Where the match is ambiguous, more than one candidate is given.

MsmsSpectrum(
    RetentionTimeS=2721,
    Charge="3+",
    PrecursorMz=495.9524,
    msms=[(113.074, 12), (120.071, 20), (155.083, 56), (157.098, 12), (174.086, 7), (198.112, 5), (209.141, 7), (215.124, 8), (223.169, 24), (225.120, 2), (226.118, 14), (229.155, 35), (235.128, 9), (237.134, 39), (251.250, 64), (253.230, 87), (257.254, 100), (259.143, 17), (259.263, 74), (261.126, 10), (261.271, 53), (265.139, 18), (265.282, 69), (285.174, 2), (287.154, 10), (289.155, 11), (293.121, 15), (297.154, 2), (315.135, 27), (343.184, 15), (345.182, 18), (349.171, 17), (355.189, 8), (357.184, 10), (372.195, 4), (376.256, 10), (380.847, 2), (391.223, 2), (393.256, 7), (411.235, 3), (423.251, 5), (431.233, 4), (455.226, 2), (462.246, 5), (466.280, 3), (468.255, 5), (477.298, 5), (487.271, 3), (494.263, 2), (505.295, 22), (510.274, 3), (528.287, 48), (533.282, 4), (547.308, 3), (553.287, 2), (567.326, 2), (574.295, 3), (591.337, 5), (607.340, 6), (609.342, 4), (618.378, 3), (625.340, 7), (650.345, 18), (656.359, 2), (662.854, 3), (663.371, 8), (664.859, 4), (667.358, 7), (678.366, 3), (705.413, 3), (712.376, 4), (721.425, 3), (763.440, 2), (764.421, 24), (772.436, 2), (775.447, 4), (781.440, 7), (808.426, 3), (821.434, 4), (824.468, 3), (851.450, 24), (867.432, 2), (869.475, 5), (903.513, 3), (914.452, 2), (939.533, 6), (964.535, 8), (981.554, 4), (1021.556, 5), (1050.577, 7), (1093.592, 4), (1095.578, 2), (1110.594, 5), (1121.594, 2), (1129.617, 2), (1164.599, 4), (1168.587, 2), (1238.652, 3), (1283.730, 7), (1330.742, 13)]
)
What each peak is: [(357.184, "y4-NH3"), (376.256, "b1"), (391.223, "y8^2"), (431.233, "y5"), (477.298, "a2"), (505.295, "b2"), (528.287, "y6"), (618.378, "b3"), (656.359, "b11^2"), (667.358, "y7-NH3"), (705.413, "b4"), (764.421, "y8-NH3"), (781.440, "y8"), (851.450, "y9-NH3"), (964.535, "y10-NH3"), (981.554, "y10"), (1093.592, "y11-NH3"), (1110.594, "y11")]
Assignment: [TMTpro]-AELSPRPGAAGR [0.99]
PTMs: a TMTpro tag on the N-terminus; Molecular formula: C57[13C]7H109N19[15N]2O19; Cleavages seen: 7 of 11; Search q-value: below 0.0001; From protein: Translation initiation factor eIF2B subunit delta (Eif2b4, A0A8C2MHI5); Residues: 39-50; Species: Cricetulus griseus; Order not fixed by the main ion series: P5-R6, G8-G11

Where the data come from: The sample originates from Cricetulus griseus. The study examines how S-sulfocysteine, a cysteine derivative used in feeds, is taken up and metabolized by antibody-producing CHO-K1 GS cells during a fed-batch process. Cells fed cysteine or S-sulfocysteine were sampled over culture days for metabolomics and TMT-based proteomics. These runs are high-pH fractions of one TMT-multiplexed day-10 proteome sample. Conditions of this sample: run type: fraction series; strain: CHO-K1 GS; material: cells; extract: tryptic peptides, high pH reversed-phase fraction; fraction: fraction 3. Proteins were proteolysed with trypsin. What were the spectra measured on? timsTOF Pro.